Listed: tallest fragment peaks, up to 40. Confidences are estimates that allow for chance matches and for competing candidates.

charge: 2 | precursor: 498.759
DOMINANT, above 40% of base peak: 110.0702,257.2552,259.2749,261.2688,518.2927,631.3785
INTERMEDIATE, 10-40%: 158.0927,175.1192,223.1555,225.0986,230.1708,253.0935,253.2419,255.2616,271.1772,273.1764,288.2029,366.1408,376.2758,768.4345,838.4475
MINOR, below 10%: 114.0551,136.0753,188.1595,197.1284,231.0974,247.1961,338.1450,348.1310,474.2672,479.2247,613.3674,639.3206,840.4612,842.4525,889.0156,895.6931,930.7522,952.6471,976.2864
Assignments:
  110.0702 Imm-H
  631.3785 y(5)
  518.2927 y(4)
  175.1192 y(1)
  366.1408 b(3)
  288.2029 y(2)
  271.1772 y(2)-NH3
  768.4345 y(6)
  253.0935 internal DH
  225.0986 internal DH-CO
  158.0927 y(1)-NH3
  338.1450 a(3)
  348.1310 b(3)-H2O
  231.0974 internal TE
  613.3674 y(5)-H2O
  114.0551 b(1)
  479.2247 b(4)
Possible sequences:
1) [Acetyl]-ADHITELR (0.99)
Formula: C42H69N13O15
Calculated monoisotopic mass: 995.5036 Da
Matched intensity: 50%
Backbone bonds with an ion: 6 of 7
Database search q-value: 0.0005
From protein: EF-hand domain-containing protein (MGAL_10B037104, A0A8B6C7W5)
Residues: 2-9
Species: Mytilus galloprovincialis
Residues the ladder does not order: T5-E6

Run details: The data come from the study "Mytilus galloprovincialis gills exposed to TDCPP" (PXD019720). This sample is of Mytilus galloprovincialis origin. Conditions of this sample: run type: fraction series; material: gills; mixed conditions: control, solvent control (acetone) and TDCPP 10 µg/L at 7 and 28 days; extract: high pH reversed-phase peptide fraction; fraction: fraction 3. Digestion enzyme: trypsin. Note that the instrument was LTQ Orbitrap Elite.